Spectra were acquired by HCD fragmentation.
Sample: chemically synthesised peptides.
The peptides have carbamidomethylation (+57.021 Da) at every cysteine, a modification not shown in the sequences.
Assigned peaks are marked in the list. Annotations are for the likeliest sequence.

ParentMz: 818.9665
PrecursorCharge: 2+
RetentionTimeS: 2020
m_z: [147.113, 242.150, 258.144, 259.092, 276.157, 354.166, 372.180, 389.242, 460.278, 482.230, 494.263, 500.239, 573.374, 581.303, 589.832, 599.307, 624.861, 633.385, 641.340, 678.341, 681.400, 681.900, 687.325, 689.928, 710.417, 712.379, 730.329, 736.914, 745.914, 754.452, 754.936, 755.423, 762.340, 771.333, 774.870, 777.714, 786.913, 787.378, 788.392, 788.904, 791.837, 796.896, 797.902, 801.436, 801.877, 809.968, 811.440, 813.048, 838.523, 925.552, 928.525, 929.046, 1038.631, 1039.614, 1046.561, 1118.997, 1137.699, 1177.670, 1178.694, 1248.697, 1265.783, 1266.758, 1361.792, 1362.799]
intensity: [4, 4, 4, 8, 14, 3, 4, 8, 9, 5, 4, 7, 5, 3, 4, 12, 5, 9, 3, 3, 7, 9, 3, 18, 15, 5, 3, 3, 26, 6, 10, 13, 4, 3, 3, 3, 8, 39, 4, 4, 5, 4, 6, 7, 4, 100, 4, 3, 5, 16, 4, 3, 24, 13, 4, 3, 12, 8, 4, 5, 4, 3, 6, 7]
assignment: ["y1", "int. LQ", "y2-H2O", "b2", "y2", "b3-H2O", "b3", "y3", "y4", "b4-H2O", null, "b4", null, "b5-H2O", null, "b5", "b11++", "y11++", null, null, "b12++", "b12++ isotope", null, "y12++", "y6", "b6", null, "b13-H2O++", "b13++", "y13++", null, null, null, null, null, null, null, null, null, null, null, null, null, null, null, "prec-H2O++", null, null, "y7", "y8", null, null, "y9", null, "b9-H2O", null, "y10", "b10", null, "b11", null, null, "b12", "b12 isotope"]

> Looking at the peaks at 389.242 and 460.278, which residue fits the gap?
Gap: 71.036 | Match: alanine (A) | Residue mass: 71.037

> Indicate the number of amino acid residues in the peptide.
14 residues.

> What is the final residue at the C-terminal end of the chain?
Lysine (K).

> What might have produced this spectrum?
- EELQVLSKHLAIEK | firm, 99%